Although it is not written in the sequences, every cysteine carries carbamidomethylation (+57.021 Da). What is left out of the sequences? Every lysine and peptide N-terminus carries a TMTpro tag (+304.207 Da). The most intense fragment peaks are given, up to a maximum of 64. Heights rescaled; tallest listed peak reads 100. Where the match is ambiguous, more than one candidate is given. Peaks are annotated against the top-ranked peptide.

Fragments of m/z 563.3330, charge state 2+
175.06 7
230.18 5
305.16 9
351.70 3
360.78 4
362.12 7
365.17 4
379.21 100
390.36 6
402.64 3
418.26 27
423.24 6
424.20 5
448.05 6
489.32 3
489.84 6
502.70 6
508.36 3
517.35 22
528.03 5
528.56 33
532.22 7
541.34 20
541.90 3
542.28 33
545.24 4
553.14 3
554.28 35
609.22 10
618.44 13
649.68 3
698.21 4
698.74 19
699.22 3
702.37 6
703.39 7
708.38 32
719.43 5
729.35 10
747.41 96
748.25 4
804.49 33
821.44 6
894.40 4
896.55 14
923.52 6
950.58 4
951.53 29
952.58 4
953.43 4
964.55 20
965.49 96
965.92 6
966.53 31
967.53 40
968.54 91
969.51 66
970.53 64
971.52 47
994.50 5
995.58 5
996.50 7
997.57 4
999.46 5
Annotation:
- y(1) +R, 175.06
- y(3) +GF, 379.21
- y(4) +E, 508.36
- y(5) +T, 609.22
- y(6) +V, 708.38
- b(1) +L, 418.26
- b(2) +V, 517.35
- b(3) +T, 618.44
- b(4) +E, 747.41
- b(5) +G, 804.49
- b(6) +F, 951.53
- y(3)-NH3, 362.12
- b(4)-H2O, 729.35
- a(1), 390.36
- a(2), 489.32
- a(4), 719.43
- a(6), 923.52
- y(2)-NH3 or y(5)++, 305.16
- prec-H2O++, 554.28
- b(4) iso1, 748.25
- b(6) iso1, 952.58
Leading candidate: LVTEGFR [0.99]
Formula: C45[13C]7H85N11[15N]2O14 | Theoretical neutral mass: 1124.6514 Da | Precursor mass error: -0.0 ppm | Matched intensity: 39% | Bond coverage: 6 of 6 | Protein match: NADH-quinone oxidoreductase subunit D (nuoD, A0A291QDT1) | Taxon: Streptomyces formicae

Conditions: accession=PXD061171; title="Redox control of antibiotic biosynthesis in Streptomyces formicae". Species of origin: Streptomyces formicae. Conditions of this sample: material: whole-cell biomass; medium: SFM agar; time: 5 days growth. Cleaved with trypsin. Acquisition: CID on Orbitrap Eclipse. Fragments were measured at unit resolution, so match them within 0.5 m/z.